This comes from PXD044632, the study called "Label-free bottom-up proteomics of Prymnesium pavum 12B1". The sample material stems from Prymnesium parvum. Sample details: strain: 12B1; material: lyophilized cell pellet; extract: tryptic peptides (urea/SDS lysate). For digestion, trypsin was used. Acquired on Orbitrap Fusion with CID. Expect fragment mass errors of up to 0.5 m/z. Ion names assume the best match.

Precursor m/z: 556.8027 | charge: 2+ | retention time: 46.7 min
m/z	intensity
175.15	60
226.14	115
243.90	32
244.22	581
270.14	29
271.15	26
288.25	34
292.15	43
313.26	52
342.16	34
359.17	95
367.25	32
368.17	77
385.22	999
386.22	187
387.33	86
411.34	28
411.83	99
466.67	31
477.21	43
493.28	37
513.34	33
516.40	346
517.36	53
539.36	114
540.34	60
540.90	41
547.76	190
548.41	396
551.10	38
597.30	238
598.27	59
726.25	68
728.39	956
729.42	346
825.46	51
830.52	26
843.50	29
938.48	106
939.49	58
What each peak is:
- 175.15: y1
- 288.25: y2
- 367.25: b3-H2O
- 368.17: b3-NH3
- 385.22: b3
- 386.22: b3 M+1
- 516.40: y4
- 517.36: y4 M+1
- 547.76: p-H2O^2
- 597.30: b5
- 598.27: b5 M+1
- 726.25: b6
- 728.39: y6
- 729.42: y6 M+1
- 843.50: y7
- 938.48: b8
What it could be: {"RLDPDEVIR": "99%"}
Modified residues: none
Formula: C47H81N15O16
Bond coverage: 6 of 8
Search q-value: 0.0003
Source protein: RNA helicase (AB1Y20_002376, A0AB34JBI8)
Location: 289-297
Protein's organism: Prymnesium parvum
Observed mass: 1111.591 Da